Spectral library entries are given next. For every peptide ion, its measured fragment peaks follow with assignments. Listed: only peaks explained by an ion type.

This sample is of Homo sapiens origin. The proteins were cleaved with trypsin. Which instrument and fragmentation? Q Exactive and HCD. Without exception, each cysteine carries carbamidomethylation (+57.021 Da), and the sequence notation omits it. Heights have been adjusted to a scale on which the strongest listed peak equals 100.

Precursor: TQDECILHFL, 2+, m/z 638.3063
1) 110.071,94 = imm. H
2) 120.080,38 = imm. F
3) 133.043,22 = imm. C(cam)
4) 202.118,10 = a2
5) 212.101,9 = b2-H2O
6) 223.155,8 = int. LH-CO
7) 227.066,6 = int. DE-H2O
8) 230.113,100 = b2
9) 244.094,6 = int. QD
10) 245.076,6 = int. DE
11) 246.127,7 = int. CI-CO
12) 251.150,25 = int. LH
13) 257.139,18 = int. HF-CO
14) 274.121,5 = int. CI
15) 279.171,21 = y2
16) 285.135,24 = int. HF
17) 290.081,8 = int. EC
18) 327.130,4 = b3-H2O
19) 328.113,7 = b3-NH3
20) 345.140,20 = b3
21) 364.236,7 = int. ILH
22) 398.219,11 = y3-H2O
23) 405.107,24 = int. DEC
24) 416.228,51 = y3
25) 474.182,8 = b4
26) 499.224,6 = b8^2
27) 518.191,10 = int. DECI
28) 529.312,19 = y4
29) 572.754,8 = b9^2
30) 578.776,5 = y9-H2O^2
31) 587.782,6 = y9^2
32) 629.794,23 = precursor-NH3^2
33) 634.210,4 = b5
34) 642.396,9 = y5
35) 747.299,5 = b6
36) 802.427,17 = y6
37) 860.386,5 = b7
38) 931.468,14 = y7
39) 997.437,6 = b8
40) 1046.494,89 = y8
41) 1157.536,5 = y9-NH3
Certainty: firm

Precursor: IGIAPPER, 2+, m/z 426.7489
1) 141.102,5 = int. AP-CO
2) 143.118,100 = a2
3) 158.092,1 = y1-NH3
4) 169.097,3 = int. AP
5) 175.119,13 = y1
6) 199.107,1 = int. PE-CO
7) 227.102,3 = int. PE
8) 249.637,2 = y4^2
9) 256.202,41 = a3
10) 284.197,15 = b3
11) 287.135,1 = y2-NH3
12) 324.155,1 = int. PPE
13) 355.233,7 = b4
14) 384.187,4 = y3-NH3
15) 401.213,4 = y3
16) 481.241,6 = y4-NH3
17) 498.266,27 = y4
18) 551.297,1 = y5-H2O
19) 552.277,2 = y5-NH3
20) 569.303,67 = y5
21) 682.387,16 = y6
Certainty: firm